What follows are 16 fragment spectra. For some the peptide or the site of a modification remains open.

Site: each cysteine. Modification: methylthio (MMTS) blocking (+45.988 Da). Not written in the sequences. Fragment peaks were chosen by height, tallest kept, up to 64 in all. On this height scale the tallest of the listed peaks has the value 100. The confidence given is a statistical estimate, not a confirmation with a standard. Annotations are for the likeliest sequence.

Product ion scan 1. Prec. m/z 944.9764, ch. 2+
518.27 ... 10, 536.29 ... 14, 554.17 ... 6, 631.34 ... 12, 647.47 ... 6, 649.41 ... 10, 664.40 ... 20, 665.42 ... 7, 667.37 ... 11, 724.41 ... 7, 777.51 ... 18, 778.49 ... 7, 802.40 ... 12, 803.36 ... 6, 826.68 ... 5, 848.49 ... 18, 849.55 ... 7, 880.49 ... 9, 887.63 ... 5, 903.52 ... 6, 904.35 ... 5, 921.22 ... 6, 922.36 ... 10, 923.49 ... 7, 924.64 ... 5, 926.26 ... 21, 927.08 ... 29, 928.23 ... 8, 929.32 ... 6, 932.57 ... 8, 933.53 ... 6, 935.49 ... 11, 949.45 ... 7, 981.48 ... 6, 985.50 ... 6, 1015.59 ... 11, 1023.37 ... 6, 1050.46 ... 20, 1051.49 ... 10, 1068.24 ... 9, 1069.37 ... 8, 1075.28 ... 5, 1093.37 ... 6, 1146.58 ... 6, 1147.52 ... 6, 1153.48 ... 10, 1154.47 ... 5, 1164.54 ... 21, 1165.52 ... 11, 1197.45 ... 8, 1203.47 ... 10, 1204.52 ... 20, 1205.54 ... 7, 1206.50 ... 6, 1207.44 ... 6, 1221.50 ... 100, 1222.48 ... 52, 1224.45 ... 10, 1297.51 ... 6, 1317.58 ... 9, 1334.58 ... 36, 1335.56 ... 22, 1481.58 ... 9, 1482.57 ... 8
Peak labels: -
First choice: not identified
Precursor neutral mass: 1887.938 Da

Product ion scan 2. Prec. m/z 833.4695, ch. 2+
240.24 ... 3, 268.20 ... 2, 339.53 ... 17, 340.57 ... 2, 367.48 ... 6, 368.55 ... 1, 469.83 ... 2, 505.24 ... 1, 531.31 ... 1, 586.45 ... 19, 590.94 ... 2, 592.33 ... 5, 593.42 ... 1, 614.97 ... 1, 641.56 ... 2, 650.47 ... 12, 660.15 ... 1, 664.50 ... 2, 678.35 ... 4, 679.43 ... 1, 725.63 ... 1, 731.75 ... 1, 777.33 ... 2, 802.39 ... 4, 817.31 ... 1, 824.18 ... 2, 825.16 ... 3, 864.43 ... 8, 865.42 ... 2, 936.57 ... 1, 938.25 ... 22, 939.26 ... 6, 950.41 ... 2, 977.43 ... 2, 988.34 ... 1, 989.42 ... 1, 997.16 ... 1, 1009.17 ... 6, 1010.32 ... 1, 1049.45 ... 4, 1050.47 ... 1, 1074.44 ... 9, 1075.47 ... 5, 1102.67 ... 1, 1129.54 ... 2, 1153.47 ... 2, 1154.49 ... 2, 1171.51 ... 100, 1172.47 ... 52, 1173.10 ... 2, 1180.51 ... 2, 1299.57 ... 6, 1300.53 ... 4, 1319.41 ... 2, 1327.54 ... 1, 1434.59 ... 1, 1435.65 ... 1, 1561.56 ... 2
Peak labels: -
First choice: unknown
Precursor neutral mass: 1664.924 Da

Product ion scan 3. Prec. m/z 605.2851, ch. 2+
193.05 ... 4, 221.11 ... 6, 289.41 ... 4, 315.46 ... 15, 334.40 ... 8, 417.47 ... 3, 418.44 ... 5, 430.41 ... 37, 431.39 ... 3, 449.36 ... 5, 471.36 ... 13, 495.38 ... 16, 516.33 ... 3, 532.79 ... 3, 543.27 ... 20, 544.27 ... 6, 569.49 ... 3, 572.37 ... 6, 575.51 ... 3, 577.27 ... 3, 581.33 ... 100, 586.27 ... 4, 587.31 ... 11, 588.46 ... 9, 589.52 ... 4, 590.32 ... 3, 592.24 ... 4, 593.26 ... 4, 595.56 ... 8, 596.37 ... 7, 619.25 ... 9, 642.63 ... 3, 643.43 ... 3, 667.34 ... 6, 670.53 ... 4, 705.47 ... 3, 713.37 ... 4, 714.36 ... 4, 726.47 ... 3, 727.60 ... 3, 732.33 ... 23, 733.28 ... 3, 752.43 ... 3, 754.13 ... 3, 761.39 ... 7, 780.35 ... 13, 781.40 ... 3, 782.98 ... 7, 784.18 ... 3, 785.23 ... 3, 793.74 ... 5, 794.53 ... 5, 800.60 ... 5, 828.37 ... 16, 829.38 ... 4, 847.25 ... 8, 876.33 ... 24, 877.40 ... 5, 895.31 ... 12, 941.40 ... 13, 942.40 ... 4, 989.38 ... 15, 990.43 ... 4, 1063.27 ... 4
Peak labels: -
First choice: not identified
Precursor neutral mass: 1208.556 Da

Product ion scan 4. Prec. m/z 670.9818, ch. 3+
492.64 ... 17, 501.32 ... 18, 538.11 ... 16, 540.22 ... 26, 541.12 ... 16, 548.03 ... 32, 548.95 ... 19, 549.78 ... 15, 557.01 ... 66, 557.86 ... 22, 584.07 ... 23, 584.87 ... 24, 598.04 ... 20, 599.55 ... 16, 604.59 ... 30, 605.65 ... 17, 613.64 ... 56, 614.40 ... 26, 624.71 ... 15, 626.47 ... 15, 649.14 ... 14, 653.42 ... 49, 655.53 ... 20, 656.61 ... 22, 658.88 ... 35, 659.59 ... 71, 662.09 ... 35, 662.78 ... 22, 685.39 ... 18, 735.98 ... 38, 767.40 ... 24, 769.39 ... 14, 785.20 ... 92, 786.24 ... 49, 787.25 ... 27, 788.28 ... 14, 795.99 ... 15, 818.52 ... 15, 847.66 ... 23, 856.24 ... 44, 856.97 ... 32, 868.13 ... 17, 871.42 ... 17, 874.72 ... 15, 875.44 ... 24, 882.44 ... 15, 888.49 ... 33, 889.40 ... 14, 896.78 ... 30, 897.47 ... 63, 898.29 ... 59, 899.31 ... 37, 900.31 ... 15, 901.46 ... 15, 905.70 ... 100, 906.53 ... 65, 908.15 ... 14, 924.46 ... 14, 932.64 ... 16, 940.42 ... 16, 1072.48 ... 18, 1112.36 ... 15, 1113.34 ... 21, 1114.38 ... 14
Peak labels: -
First choice: no confident match
Precursor neutral mass: 2009.924 Da

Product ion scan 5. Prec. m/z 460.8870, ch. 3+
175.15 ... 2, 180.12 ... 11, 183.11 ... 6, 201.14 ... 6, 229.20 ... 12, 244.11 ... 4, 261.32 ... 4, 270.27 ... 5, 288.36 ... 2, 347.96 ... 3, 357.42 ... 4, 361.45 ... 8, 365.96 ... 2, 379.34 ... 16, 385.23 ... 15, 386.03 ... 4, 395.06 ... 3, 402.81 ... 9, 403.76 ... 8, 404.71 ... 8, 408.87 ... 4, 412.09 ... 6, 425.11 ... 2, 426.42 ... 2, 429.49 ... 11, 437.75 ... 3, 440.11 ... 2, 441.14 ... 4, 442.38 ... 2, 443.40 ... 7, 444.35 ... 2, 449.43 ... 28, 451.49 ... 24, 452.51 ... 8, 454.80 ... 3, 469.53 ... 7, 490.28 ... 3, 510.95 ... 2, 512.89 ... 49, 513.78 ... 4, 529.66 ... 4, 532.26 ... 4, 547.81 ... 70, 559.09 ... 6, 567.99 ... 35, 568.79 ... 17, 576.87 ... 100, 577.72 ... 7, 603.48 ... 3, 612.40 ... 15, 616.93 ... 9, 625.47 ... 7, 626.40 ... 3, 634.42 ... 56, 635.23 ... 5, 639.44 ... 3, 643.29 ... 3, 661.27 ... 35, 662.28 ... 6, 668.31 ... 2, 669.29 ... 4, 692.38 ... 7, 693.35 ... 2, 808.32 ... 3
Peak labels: y1 175.15, y4 490.28, y9++ 512.89, y10++ 576.87, y10+++ 385.23, y11++ 634.42, b2 229.20, b5 559.09, y7-H2O++ 402.81, y10-H2O++ 567.99, a2 201.14
First choice: LDQSDKFGEGER (confidence 90%)
Intensity explained: 41%
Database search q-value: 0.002
Precursor neutral mass: 1379.639 Da

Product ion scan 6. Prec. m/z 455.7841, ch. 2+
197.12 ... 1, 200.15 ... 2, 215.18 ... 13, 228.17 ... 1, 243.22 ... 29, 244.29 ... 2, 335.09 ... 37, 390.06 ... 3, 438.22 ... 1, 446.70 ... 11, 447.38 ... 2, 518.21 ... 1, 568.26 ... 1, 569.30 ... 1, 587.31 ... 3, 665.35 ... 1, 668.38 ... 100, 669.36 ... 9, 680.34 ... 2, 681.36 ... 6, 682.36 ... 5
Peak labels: y6 668.38, y6++ 335.09, b2 243.22, a2 215.18, p-H2O++ 446.70, y6 isotope 669.36
First choice: LEPLTIPK (confidence 40%) / another sequence or form (confidence 60%)
Precursor neutral mass: 909.554 Da

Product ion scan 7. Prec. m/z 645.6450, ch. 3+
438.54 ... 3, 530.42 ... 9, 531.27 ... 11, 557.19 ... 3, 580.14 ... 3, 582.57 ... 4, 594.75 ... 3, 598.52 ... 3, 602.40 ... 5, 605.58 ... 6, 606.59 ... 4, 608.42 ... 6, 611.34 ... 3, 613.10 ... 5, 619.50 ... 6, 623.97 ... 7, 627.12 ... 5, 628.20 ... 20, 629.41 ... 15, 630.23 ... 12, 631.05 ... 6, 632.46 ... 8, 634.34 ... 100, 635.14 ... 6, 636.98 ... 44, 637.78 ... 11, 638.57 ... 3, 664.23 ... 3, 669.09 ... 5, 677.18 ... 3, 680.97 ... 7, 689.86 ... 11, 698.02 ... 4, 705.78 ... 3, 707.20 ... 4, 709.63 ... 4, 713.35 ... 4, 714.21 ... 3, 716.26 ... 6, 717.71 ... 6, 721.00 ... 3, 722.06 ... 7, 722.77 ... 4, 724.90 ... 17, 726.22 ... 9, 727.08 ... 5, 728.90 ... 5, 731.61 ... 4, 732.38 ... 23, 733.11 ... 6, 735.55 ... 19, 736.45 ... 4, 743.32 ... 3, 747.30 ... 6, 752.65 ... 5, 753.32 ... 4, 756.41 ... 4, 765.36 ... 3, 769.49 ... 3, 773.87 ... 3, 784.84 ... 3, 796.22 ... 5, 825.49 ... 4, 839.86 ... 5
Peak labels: -
First choice: unknown
Precursor neutral mass: 1933.913 Da

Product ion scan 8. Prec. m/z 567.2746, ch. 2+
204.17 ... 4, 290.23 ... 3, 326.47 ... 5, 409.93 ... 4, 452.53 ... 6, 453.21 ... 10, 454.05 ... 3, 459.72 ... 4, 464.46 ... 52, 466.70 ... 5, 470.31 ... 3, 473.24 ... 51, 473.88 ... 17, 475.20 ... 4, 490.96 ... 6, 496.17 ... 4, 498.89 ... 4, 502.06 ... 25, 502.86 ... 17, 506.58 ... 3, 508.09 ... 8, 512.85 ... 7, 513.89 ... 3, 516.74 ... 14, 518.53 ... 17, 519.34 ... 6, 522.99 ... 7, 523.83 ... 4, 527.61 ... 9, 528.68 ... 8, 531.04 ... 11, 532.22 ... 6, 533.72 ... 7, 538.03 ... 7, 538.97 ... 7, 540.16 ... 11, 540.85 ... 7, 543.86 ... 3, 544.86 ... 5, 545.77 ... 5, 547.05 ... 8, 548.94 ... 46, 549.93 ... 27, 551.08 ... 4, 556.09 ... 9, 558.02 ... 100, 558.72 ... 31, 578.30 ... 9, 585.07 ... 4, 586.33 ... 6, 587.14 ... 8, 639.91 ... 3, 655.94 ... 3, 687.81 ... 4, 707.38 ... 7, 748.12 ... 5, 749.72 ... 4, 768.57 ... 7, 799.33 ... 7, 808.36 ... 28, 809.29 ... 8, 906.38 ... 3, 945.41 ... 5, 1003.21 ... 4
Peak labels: -
First choice: unidentified
Precursor neutral mass: 1132.535 Da

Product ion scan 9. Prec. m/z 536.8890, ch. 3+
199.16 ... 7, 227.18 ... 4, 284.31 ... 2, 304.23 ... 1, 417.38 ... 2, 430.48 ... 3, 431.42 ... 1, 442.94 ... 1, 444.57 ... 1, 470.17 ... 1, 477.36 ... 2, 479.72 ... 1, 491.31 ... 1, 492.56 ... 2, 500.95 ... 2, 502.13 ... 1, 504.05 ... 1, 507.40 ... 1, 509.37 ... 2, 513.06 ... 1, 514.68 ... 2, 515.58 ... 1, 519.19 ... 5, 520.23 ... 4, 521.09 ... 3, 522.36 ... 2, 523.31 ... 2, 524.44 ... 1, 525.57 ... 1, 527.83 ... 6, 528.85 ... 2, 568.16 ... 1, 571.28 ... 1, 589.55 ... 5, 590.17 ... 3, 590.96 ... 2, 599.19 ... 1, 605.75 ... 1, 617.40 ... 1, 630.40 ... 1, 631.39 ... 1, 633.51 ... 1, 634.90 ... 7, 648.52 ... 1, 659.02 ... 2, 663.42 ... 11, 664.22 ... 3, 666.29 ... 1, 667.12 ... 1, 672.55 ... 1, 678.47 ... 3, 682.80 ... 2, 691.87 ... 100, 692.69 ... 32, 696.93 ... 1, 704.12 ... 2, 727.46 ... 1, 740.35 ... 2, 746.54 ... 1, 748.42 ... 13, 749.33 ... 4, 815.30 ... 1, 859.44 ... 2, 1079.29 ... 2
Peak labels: b12++ 663.42
First choice: EYGQICGPMANDHK (confidence 50%) / another sequence or form (confidence 50%)
Precursor neutral mass: 1607.645 Da

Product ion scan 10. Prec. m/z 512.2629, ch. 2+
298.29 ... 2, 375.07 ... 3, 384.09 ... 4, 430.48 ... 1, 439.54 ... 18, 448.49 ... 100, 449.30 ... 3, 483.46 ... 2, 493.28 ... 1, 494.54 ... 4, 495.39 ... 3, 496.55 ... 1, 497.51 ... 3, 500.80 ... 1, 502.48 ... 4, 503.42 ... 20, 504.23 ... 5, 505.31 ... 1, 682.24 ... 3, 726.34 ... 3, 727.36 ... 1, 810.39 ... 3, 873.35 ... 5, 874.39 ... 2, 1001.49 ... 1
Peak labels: -
First choice: not identified
Precursor neutral mass: 1022.511 Da

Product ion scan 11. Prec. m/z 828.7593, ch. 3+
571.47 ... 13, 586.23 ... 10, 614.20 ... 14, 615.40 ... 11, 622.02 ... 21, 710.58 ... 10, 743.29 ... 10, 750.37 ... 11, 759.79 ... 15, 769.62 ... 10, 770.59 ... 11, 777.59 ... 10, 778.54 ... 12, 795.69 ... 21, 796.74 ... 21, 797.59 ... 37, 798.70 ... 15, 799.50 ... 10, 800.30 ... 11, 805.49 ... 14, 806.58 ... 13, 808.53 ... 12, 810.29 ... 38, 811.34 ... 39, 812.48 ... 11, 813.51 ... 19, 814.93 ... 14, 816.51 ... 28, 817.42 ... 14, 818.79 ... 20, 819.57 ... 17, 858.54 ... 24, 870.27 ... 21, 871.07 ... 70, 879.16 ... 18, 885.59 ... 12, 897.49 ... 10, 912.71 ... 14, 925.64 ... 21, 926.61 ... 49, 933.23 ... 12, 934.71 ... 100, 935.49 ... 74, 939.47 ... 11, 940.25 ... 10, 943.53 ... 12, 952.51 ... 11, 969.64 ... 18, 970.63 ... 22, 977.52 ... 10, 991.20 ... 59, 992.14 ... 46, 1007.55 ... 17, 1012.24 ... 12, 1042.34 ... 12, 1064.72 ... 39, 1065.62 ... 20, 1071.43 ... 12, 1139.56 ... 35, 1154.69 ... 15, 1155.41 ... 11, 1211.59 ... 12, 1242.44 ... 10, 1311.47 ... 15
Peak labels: -
First choice: no reliable match
Precursor neutral mass: 2483.256 Da

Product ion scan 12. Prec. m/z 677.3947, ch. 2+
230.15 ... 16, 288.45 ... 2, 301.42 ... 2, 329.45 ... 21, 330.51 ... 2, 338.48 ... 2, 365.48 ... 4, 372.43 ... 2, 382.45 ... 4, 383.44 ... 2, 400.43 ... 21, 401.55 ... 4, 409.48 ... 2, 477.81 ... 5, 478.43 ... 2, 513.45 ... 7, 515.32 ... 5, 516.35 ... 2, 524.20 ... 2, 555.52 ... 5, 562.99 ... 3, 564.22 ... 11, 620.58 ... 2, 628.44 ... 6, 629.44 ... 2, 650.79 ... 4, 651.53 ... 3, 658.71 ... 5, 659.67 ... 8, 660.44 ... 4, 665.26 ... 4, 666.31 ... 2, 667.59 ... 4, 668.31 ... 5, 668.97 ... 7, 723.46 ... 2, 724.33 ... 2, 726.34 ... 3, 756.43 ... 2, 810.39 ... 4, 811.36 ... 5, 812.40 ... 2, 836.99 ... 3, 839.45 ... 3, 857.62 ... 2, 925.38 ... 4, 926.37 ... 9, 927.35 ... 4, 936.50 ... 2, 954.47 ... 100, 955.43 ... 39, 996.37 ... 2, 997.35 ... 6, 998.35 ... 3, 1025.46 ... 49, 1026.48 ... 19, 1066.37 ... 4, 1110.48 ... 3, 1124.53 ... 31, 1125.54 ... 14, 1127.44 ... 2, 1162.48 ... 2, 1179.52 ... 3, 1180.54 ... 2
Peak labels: -
First choice: no reliable match
Precursor neutral mass: 1352.775 Da

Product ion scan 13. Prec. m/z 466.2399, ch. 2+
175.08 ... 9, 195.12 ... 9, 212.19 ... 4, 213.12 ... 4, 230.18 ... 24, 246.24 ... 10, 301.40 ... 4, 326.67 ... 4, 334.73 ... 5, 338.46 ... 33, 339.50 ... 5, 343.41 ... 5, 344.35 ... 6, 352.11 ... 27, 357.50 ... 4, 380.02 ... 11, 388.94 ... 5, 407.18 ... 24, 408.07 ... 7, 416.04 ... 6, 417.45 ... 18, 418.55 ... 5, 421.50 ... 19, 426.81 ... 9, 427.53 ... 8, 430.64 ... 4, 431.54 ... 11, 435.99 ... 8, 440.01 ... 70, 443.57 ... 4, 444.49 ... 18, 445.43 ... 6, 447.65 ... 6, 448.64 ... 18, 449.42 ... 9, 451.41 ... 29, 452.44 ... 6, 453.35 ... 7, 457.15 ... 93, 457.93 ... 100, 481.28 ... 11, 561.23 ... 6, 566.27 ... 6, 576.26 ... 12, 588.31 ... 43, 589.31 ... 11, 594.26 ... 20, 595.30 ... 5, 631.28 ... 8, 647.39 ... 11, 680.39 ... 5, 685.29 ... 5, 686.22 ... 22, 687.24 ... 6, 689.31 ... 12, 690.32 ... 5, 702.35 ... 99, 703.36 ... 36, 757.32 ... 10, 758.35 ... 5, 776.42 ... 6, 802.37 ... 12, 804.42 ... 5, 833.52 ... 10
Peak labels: -
First choice: no peptide assigned
Precursor neutral mass: 930.465 Da

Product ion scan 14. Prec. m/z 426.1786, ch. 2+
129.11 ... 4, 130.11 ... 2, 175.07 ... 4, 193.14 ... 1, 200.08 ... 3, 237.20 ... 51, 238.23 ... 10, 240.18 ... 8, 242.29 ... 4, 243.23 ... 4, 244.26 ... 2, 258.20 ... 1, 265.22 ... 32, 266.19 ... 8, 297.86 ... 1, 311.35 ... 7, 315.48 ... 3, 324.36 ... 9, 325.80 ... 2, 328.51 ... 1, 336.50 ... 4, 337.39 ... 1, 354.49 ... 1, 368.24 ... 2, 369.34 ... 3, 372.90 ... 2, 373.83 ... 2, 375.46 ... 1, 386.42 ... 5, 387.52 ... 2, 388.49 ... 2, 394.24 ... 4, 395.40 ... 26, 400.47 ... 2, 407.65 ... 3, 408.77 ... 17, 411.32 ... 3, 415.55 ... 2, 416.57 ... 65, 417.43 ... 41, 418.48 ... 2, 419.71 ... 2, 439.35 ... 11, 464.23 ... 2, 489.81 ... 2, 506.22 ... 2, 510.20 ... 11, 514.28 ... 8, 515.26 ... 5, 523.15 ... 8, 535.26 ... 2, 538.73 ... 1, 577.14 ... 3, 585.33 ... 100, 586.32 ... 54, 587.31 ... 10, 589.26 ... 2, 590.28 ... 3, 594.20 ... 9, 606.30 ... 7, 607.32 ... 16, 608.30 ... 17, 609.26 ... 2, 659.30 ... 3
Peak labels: y1 175.07, y4 523.15, y5 594.20, y4-NH3 506.22, y5-NH3 577.14, b2-H2O 240.18, b5-H2O 510.20
First choice: EQAQACR (confidence 75%) / another sequence or form (confidence 25%)
Precursor neutral mass: 850.343 Da

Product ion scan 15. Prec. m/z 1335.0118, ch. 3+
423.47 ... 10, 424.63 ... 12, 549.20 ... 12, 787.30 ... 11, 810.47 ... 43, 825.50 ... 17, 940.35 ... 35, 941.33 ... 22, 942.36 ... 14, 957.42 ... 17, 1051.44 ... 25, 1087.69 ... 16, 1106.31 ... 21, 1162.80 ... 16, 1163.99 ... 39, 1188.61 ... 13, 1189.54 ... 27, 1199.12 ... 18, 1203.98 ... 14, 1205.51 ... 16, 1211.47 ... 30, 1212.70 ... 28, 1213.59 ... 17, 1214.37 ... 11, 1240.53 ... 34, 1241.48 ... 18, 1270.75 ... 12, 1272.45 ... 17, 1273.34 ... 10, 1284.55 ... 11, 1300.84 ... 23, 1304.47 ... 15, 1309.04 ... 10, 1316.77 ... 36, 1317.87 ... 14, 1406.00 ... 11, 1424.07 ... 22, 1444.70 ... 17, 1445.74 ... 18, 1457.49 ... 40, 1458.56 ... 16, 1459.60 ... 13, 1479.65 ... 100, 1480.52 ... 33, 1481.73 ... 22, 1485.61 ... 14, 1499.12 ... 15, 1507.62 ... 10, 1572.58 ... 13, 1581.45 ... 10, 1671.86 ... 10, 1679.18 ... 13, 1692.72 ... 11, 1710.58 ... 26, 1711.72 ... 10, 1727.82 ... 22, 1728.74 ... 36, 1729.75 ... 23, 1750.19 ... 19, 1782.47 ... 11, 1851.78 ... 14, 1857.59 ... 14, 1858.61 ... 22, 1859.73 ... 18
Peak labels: -
First choice: unidentified
Precursor neutral mass: 4002.014 Da

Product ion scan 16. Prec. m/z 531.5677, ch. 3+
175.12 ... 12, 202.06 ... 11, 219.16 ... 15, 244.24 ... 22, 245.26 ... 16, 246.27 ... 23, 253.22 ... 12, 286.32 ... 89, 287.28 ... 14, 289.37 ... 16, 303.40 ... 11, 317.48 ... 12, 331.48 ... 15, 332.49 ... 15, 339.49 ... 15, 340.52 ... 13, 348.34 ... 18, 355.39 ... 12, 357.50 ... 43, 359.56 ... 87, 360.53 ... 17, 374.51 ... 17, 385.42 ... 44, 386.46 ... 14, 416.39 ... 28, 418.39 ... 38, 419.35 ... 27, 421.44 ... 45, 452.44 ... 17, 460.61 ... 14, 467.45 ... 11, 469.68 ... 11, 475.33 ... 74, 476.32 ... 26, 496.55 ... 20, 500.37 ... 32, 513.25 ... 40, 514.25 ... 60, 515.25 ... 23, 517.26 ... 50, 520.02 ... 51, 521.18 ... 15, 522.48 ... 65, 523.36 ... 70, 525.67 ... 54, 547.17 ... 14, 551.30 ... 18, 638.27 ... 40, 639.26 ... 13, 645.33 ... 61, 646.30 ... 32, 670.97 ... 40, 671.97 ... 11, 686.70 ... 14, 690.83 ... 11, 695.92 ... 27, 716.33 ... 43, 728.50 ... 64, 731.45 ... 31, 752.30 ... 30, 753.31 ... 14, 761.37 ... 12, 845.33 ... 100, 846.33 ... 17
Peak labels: y1 175.12, y2 246.27, y4 475.33, y5 638.27, y6 752.30, y11++ 670.97, y12++ 728.50, b2 253.22, b7++ 421.44, p-H2O+++ 525.67, y4 isotope 476.32, y5 isotope 639.26, y6 isotope 753.31
First choice: HDTKDEDNYTQAR (confidence 95%)
Intensity explained: 23%
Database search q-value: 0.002
Precursor neutral mass: 1591.681 Da

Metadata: Organism(s): Bemisia tabaci. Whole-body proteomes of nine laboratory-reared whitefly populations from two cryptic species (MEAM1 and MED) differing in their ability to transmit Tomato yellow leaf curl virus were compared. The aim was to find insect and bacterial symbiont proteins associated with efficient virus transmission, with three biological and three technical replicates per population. The sample: material: whole adult insects; medium: cotton seedlings. Digestion protease: trypsin. Acquisition instrument: LTQ Orbitrap Velos. Low-resolution MS/MS; allow 0.5 m/z on fragment masses.